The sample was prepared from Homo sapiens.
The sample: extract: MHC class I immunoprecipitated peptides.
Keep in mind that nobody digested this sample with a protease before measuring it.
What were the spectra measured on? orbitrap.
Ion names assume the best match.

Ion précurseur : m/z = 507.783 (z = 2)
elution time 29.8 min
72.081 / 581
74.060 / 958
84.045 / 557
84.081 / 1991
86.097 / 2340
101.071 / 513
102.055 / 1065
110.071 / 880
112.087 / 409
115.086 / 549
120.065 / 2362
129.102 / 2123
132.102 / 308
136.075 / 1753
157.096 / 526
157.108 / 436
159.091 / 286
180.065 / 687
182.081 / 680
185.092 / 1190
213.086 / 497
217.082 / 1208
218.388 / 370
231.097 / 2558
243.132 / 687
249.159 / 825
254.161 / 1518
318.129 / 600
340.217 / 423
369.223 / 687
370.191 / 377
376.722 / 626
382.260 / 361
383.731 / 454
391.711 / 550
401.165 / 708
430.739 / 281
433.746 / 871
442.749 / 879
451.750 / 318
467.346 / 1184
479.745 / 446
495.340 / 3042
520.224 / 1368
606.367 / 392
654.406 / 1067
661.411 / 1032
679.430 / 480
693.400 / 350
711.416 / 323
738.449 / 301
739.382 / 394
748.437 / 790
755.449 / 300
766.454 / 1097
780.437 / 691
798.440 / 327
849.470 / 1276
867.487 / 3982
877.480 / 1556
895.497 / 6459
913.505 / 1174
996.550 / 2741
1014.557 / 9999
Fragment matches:
120.065	y1 +T
520.224	y5
254.161	b2 +RP
382.260	b3 +K
495.340	b4 +L
679.430	b6 +PS
340.217	b6 2+
766.454	b7 +S
383.731	b7 2+
895.497	b8 +E
102.055	y1-H2O
231.097	y2-H2O
318.129	y3-H2O
661.411	b6-H2O
877.480	b8-H2O
467.346	a4
1014.557	p
401.165	int(PSSE)
74.060	Imm-T
84.045	Imm-E-H2O
84.081	Imm-K-NH3
86.097	Imm-L/I
112.087	Imm-R-NH3
Rank 1: RPKLPSSET
Reliability: 0.99
Modified residues: none
Monoisotopic mass: 1013.5506 Da
Backbone bonds with an ion: 6 of 8
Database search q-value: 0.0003
Order taken from the database: R1-P2, P5-S6